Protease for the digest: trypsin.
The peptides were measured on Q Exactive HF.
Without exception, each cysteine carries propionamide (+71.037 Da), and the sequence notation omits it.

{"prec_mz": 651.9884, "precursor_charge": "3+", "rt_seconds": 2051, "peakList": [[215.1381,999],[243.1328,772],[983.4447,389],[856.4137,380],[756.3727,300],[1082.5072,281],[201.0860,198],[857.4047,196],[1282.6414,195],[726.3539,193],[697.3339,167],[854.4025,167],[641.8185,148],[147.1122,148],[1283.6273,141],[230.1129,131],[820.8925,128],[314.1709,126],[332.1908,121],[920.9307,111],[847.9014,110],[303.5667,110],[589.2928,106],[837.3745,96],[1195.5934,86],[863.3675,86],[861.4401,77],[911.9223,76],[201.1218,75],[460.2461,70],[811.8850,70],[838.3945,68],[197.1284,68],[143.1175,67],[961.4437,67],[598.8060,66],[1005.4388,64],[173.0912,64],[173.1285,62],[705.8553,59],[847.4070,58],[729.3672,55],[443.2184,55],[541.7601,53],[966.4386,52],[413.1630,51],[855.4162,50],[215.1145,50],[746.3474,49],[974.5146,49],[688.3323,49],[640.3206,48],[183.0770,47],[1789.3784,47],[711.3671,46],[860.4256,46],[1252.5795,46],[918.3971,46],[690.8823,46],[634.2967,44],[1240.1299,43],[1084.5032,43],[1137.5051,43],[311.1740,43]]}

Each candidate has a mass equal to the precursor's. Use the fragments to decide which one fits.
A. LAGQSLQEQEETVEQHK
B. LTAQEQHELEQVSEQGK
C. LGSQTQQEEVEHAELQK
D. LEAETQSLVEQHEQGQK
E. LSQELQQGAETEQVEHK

D, LEAETQSLVEQHEQGQK.

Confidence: almost certain, 99%
Annotation: y1+ at 147.1122; int(EA-CO) at 173.0912; int(SL-CO) at 173.1285; int(EA-H2O) at 183.0770; int(EA) at 201.0860; int(SL) at 201.1218; a2+ at 215.1381; int(TQ) at 230.1129; b2+ at 243.1328; b3+ at 314.1709; y3+ at 332.1908; b4+ at 443.2184; y4+ at 460.2461; y9++ at 541.7601; y5+ at 589.2928; y11++ at 641.8185; y12-NH3++ at 697.3339; y12++ at 705.8553; y6+ at 726.3539; y13++ at 756.3727; b14++ at 811.8850; y14++ at 820.8925; y7-NH3+ at 837.3745; y15-H2O++ at 847.4070; y15-NH3++ at 847.9014; y7+ at 854.4025; b8-NH3+ at 855.4162; y15++ at 856.4137; y16-H2O++ at 911.9223; y16++ at 920.9307; y8-NH3+ at 966.4386; y8+ at 983.4447; y9+ at 1082.5072; y10+ at 1195.5934; y11+ at 1282.6414